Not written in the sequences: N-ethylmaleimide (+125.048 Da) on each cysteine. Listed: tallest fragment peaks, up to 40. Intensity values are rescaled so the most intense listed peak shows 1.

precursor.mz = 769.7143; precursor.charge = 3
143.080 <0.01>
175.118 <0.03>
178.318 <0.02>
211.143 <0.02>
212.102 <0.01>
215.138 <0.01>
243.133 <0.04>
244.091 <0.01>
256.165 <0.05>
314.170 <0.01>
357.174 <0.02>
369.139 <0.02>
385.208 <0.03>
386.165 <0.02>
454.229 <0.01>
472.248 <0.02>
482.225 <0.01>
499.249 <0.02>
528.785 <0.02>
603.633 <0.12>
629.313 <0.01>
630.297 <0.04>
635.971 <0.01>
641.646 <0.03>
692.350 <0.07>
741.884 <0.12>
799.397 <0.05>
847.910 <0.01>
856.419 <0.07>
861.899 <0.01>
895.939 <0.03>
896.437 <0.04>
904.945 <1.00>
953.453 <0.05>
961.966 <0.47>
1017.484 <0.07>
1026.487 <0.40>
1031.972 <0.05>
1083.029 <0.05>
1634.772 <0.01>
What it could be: {"AAIENPNDVCVISARPYGHR": "99%"}
Chemical formula: C99H155N31O31S
Calculated monoisotopic mass: 2306.1226 Da
Precursor mass error: -0.7 ppm
Intensity explained: 89%
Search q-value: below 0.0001
Protein match: Small ribosomal subunit protein uS2 (FGENESH: predicted gene_3.346, A0A061AVR2)
Taxon: Rhodotorula toruloides
Observed mass: 2306.121 Da
Peptide ends: one end was not made by the enzyme
Order not shown by the fragments: C10-V11, S13-R15, P16-H19
Explained peaks: 175.118 y1 | 629.313 y5 | 472.248 y8^2 | 528.785 y9^2 | 692.350 y11^2 | 741.884 y12^2 | 799.397 y13^2 | 856.419 y14^2 | 904.945 y15^2 | 961.966 y16^2 | 1026.487 y17^2 | 1083.029 y18^2 | 143.080 b2 | 256.165 b3 | 385.208 b4 | 499.249 b5 | 847.910 y14-NH3^2 | 895.939 y15-H2O^2 | 896.437 y15-NH3^2 | 953.453 y16-NH3^2 | 1017.484 y17-H2O^2 | 482.225 b5-NH3 | 212.102 internal-NP | 215.138 internal-IE-CO | 243.133 internal-IE | 244.091 internal-EN | 314.170 internal-AIE | 357.174 internal-IEN | 454.229 internal-IENP

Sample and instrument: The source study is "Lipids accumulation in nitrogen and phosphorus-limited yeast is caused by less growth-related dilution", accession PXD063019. The study covers Yarrowia lipolytica and Rhodotorula toruloides. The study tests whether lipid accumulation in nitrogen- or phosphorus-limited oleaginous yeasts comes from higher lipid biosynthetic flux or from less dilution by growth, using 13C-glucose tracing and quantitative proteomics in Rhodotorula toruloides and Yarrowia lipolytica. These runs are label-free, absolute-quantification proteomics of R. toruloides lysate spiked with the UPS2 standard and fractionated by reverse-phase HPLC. Recorded for this sample: strain: IFO0880; material: cells; method: label-free data-dependent acquisition, Orbitrap Fusion Lumos. Digestion: trypsin. Note that fragmentation was by HCD.